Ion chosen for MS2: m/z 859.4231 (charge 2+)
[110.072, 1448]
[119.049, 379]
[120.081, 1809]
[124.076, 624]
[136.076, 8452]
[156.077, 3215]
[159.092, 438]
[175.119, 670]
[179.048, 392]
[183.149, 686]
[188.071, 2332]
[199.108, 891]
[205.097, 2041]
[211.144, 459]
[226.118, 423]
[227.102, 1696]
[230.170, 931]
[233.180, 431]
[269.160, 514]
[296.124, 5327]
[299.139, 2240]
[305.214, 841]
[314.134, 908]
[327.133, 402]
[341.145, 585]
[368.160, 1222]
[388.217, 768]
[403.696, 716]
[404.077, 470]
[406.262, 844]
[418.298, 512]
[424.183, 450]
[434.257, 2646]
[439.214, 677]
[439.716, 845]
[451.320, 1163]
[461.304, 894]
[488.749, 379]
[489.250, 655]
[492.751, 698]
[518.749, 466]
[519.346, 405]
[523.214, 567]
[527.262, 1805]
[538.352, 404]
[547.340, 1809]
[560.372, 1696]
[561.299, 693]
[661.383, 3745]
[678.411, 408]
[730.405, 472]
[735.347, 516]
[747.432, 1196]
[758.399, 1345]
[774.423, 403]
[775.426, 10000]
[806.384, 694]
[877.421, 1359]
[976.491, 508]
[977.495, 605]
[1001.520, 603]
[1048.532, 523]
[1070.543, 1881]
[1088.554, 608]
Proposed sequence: [TMTpro]-EINNPESVYYW (almost certain)
Modifications: a TMTpro tag on the N-terminus | Calculated mass: 1716.8320 Da | Precursor error: -0.2 ppm | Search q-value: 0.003 | Protein's organism: Homo sapiens | Order not shown by the fragments: P5-E6, V8-Y9
Assignments: 136.076: immonium Y, 159.092: immonium W, 199.108: internal PE-CO, 205.097: y1, 227.102: internal PE, 296.124: internal PES-H2O, 299.139: internal YY-CO, 305.214: cleaved tag, 314.134: internal PES, 327.133: internal YY, 341.145: internal NPE, 368.160: y2, 406.262: a1, 434.257: b1, 519.346: a2, 547.340: b2, 661.383: b3, 747.432: a4, 758.399: b4-NH3, 775.426: b4, 1001.520: b6, 1070.543: b7-H2O, 1088.554: b7

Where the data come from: Derived from Homo sapiens. Recorded for this sample: strain: PC3; fraction: 5. Digestion was done with trypsin. Peptides were fragmented with HCD and the spectra were recorded on Q Exactive.